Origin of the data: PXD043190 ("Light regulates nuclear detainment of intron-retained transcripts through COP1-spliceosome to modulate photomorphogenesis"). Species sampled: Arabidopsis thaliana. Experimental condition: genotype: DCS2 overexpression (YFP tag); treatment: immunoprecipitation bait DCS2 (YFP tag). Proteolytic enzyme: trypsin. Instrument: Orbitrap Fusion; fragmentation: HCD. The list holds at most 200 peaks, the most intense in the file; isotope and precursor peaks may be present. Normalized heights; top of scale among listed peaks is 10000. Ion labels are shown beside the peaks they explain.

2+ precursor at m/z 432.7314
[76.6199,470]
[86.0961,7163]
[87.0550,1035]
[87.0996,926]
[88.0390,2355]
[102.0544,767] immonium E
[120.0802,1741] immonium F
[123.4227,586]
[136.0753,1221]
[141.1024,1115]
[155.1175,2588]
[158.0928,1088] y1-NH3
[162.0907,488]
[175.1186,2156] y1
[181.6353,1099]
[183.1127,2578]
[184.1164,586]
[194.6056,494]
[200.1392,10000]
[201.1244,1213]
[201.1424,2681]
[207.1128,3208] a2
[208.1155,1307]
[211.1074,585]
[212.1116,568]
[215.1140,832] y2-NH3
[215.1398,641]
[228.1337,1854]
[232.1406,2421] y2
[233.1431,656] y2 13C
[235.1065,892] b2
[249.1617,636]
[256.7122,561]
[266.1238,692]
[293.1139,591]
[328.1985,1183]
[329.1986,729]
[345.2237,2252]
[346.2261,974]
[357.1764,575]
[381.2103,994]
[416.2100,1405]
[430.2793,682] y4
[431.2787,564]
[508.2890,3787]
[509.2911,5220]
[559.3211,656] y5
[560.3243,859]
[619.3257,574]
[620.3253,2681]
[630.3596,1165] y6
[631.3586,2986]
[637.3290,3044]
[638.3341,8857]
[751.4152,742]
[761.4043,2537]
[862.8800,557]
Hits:
  SFAEVVGR (near certain, 98%)
Calculated monoisotopic mass: 863.4501 Da
Order taken from the database: S1-F2